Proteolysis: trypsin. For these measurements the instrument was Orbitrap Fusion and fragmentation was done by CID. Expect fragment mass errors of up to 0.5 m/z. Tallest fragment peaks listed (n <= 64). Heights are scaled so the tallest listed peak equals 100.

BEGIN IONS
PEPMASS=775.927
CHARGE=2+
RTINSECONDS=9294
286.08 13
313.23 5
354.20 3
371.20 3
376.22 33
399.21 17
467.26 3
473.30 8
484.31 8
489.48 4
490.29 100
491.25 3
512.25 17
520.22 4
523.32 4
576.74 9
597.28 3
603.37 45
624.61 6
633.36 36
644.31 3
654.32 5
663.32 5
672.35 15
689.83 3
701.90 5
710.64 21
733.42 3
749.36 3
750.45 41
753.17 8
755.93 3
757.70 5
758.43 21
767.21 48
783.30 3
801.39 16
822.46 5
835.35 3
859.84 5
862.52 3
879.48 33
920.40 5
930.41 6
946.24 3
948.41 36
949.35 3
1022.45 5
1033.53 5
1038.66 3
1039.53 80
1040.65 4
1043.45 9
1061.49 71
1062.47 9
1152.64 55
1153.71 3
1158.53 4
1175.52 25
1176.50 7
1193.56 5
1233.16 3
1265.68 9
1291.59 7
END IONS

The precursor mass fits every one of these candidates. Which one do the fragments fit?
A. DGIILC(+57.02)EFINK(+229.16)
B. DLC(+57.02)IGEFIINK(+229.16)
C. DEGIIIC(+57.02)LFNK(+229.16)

Pick A, DGIILC(+57.02)EFINK(+229.16). The b and y ion matches total 20 for A, 7 for B and 8 for C.

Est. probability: 99%
Annotated peaks:
y1	376.22
y2	490.29
y3	603.37
y4	750.45
y5	879.48
y6	1039.53
y6++	520.22
y7	1152.64
y7++	576.74
y8	1265.68
y8++	633.36
y9++	689.83
b3	286.08
b4	399.21
b5	512.25
b6	672.35
b7	801.39
b8	948.41
b9	1061.49
b10	1175.52
y2-NH3	473.30
y4-NH3	733.42
y5-NH3	862.52
y6-NH3	1022.45
b6-H2O	654.32
b7-H2O	783.30
b8-H2O	930.41
b9-H2O	1043.45
b10-NH3	1158.53
a4	371.20
a5	484.31
a6	644.31
a8	920.40
a9	1033.53
prec-H2O++	767.21
y2 isotope	491.25
b8 isotope	949.35
y6 isotope	1040.65
b9 isotope	1062.47
y7 isotope	1153.71
b10 isotope	1176.50